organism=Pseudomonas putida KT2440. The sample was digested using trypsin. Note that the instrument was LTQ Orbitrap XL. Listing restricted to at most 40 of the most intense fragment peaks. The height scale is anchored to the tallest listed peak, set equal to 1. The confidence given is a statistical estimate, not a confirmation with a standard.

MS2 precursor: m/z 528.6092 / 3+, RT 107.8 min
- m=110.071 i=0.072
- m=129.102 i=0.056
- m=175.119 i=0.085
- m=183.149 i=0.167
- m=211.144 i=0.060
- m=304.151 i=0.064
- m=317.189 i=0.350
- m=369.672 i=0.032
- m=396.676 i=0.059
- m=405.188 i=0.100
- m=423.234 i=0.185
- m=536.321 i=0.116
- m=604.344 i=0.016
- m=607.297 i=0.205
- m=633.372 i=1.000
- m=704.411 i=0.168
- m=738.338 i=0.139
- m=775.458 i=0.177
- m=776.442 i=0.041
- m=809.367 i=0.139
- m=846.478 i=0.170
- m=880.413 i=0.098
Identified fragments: 175.12 (y1), 423.23 (y3), 536.32 (y4), 633.37 (y5), 317.19 (y5^2+), 704.41 (y6), 775.46 (y7), 846.48 (y8), 607.30 (b6), 304.15 (b6^2+), 738.34 (b7), 369.67 (b7^2+), 809.37 (b8), 405.19 (b8^2+), 880.41 (b9), 396.68 (b8-NH3^2+), 183.15 (int. PI-CO), 211.14 (int. PI), 110.07 (imm. H)
Peptide: LHGNQGMAAAPITFR
P(correct): 0.99
Formula: C69H110N22O19S
Precursor mass error: +1.2 ppm
Bond coverage: 8 of 14
Protein: Glutamate synthase [NADPH] large chain (gltB, Q88CV4)
Protein's organism: Pseudomonas putida
Precursor neutral mass: 1582.806 Da
Order taken from the database: L1-G6, T13-F14